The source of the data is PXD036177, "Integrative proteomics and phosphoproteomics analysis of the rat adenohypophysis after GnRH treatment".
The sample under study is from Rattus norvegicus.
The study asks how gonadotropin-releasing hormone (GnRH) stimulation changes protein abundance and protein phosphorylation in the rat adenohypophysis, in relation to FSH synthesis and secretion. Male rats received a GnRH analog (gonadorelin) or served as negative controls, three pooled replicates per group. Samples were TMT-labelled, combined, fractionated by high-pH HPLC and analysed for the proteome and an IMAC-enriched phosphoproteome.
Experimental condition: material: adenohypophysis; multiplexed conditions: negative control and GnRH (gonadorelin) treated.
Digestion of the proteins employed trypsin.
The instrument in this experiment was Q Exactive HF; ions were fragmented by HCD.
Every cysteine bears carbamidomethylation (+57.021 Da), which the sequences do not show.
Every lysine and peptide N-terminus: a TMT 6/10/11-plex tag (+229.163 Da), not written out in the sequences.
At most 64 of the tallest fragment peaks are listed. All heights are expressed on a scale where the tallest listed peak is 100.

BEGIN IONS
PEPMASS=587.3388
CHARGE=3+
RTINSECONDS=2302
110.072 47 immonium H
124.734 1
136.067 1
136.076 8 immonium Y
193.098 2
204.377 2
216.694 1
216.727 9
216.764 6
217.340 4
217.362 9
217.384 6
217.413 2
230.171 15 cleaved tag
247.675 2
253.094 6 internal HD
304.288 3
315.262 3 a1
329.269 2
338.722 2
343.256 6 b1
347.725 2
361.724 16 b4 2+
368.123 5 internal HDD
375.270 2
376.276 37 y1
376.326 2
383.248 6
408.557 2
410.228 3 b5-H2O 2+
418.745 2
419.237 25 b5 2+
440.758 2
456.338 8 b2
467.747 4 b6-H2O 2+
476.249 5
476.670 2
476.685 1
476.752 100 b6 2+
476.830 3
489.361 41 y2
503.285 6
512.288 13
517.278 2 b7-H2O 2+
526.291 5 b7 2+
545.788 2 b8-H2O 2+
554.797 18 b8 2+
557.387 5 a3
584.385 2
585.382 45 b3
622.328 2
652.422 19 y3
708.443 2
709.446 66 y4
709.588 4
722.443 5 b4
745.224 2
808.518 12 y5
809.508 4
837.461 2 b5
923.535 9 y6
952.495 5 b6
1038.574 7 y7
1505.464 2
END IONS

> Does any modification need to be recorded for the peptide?
No.

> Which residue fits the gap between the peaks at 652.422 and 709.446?
The residue matching the gap of 57.024 is glycine (G), residue mass 57.021.

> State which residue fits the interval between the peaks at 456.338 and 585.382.
The step is 129.044; glutamate (E) has residue mass 129.043 and matches it.

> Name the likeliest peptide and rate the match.
ILEHDDVGYLK - 99%

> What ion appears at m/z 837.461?
Peak at m/z 837.461, assigned b5: the first 5 residues (ILEHD), charge 1+.

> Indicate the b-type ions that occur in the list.
b1, b2, b3, b4, b5, b6, b7 and b8.

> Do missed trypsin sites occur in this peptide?
No, none.